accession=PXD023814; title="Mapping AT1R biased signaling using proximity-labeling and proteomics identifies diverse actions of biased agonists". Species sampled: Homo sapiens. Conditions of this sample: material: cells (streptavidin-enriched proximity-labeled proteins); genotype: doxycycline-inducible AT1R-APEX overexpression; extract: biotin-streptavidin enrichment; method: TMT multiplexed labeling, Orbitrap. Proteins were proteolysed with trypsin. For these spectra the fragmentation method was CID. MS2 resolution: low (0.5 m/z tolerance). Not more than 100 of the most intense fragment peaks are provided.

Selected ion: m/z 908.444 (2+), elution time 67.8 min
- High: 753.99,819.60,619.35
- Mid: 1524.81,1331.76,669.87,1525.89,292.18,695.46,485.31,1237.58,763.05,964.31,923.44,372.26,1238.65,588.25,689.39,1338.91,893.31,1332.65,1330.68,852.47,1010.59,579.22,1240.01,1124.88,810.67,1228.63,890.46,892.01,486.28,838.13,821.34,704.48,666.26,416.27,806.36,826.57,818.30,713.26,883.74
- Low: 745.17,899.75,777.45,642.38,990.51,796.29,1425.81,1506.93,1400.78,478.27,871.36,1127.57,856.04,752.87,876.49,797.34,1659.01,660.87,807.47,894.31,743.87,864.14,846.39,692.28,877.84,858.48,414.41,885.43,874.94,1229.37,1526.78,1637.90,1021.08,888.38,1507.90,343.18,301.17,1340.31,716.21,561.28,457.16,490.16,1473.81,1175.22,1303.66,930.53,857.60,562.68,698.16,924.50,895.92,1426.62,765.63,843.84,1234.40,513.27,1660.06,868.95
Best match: [+229.1629]-EMAQYASNITSVLC[+57.0215]
Probability: 0.99
Modified residues: a TMT 6/10/11-plex tag on the N-terminus and carbamidomethylation on C14
Molecular formula: C74[13C]4H127N18[15N]O26S2
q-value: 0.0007
Protein match: Acetyl-CoA carboxylase 1 (ACACA, Q13085)
Position in protein: 921-934
Neutral mass: 1814.873 Da
Peptide ends: one end was not made by the enzyme
Explained peaks:
- 292.18: y2
- 478.27: y4
- 579.22: y5
- 692.28: y6
- 806.36: y7
- 893.31: y8
- 964.31: y9
- 1127.57: y10
- 490.16: b2
- 689.39: b4
- 852.47: b5
- 923.44: b6
- 1010.59: b7
- 1237.58: b9
- 1338.91: b10
- 1425.81: b11
- 1524.81: b12
- 1637.90: b13
- 876.49: y8-NH3
- 1506.93: b12-H2O
- 807.47: y7 M+1
- 894.31: y8 M+1
- 924.50: b6 M+1
- 1238.65: b9 M+1
- 1426.62: b11 M+1
- 1525.89: b12 M+1